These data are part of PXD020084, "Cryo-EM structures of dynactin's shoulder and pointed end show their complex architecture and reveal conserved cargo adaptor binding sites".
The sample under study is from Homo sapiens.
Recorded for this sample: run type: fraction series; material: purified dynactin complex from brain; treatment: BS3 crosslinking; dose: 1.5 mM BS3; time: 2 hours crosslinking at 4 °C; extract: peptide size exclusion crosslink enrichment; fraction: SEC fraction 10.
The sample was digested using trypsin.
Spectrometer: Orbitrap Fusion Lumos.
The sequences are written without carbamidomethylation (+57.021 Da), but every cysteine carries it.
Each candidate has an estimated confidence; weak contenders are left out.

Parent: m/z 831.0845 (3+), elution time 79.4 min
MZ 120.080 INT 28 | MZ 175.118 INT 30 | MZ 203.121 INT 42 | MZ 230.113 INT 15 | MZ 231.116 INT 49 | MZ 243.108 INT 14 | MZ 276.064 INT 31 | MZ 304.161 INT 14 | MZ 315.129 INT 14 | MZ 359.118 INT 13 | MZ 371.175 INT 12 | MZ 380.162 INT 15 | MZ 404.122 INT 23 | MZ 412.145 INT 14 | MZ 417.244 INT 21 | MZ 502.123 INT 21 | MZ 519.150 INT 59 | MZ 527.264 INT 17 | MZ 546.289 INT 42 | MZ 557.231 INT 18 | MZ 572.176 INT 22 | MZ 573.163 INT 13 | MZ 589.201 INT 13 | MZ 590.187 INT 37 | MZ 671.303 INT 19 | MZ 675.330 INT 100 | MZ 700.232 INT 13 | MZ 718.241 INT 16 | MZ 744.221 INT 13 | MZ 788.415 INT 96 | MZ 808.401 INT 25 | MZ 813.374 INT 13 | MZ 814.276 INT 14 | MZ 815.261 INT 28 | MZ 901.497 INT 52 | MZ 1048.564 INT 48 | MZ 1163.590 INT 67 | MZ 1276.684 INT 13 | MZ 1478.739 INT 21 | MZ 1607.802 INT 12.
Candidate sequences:
- MVISNPAATQSDIDFLIEEIER, probability 99%
Calculated mass: 2490.2312 Da
Bonds covered: 12 of 21
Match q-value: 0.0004
Protein's organism: Homo sapiens
Annotation:
120.080 → immonium F
175.118 → y1
203.121 → a2
230.113 → internal-TQ
231.116 → b2
304.161 → y2
417.244 → y3
527.264 → b5-H2O
546.289 → y4
675.330 → y5
788.415 → y6
901.497 → y7
1048.564 → y8
1163.590 → y9
1276.684 → y10
1478.739 → y12